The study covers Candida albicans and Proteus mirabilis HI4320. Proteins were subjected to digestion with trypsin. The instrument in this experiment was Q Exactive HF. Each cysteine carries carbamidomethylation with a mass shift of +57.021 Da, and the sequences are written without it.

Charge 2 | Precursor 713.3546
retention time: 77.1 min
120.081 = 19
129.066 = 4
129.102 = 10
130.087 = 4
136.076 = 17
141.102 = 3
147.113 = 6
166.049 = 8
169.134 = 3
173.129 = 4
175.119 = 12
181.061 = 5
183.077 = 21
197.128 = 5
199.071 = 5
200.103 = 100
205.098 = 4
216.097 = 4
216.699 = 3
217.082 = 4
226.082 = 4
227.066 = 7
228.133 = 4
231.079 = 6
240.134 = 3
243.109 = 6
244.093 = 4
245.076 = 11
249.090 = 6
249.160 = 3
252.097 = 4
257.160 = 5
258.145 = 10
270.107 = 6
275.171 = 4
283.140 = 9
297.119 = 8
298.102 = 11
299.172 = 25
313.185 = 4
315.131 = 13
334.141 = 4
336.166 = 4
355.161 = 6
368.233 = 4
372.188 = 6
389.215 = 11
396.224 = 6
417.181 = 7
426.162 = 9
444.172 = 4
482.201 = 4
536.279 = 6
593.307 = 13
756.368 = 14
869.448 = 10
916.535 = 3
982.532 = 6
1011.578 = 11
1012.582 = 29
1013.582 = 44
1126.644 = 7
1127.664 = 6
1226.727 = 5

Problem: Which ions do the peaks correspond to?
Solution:
* 120.081 = imm(F)
* 129.102 = y1-H2O+
* 130.087 = y1-NH3+
* 136.076 = imm(Y)
* 147.113 = y1+
* 217.082 = a2+
* 227.066 = b2-H2O+
* 245.076 = b2+
* 257.160 = y2-H2O+
* 258.145 = y2-NH3+
* 275.171 = y2+
* 298.102 = b3-H2O+
* 313.185 = int(AQL)
* 315.131 = int(DAQ)
* 372.188 = y3-NH3+
* 389.215 = y3+
* 426.162 = b4-H2O+
* 444.172 = b4+
* 482.201 = int(YGFN)
* 536.279 = y4+
* 593.307 = y5+
* 756.368 = y6+
* 869.448 = y7+
* 982.532 = y8+

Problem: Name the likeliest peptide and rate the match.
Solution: {"EDAQLLYGFNQK": 0.99}

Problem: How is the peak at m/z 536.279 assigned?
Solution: Ion y4+ is the peak at m/z 536.279: the last 4 residues (FNQK), charge 1+.